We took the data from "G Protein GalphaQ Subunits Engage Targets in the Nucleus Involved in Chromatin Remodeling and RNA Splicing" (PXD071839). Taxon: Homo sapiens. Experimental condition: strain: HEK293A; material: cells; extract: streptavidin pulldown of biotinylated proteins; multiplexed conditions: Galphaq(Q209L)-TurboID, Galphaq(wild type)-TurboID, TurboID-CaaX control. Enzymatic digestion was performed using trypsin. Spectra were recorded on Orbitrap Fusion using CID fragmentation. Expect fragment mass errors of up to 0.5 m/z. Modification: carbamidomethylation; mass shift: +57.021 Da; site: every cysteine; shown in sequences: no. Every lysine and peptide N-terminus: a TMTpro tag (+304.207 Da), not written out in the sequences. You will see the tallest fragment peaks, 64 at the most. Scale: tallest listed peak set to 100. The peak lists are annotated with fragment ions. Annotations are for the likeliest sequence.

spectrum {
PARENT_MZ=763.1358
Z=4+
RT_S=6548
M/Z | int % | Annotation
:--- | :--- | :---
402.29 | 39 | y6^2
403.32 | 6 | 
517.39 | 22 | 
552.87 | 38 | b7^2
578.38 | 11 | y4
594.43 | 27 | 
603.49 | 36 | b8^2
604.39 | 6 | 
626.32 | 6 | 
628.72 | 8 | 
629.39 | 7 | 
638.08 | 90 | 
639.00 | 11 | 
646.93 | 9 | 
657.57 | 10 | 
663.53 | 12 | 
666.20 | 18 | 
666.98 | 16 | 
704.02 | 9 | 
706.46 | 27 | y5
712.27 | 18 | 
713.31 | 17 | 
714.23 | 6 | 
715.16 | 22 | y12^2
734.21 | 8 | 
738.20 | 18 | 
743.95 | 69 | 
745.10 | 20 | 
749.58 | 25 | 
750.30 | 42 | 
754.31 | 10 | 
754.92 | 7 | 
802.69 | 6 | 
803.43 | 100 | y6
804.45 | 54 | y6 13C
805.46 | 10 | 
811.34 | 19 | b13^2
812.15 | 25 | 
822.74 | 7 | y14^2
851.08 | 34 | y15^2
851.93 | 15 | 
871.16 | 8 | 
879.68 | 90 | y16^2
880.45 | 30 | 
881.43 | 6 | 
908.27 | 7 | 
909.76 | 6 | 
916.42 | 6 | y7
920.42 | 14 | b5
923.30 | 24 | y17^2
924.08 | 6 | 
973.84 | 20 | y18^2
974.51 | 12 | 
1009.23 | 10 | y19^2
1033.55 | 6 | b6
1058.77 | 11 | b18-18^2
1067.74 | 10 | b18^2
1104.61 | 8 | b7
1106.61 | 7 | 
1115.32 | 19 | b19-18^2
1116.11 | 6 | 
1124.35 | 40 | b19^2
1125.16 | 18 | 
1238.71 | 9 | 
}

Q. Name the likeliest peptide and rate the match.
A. EVEEELATSGGQSPTGEQIPQFQQR 99%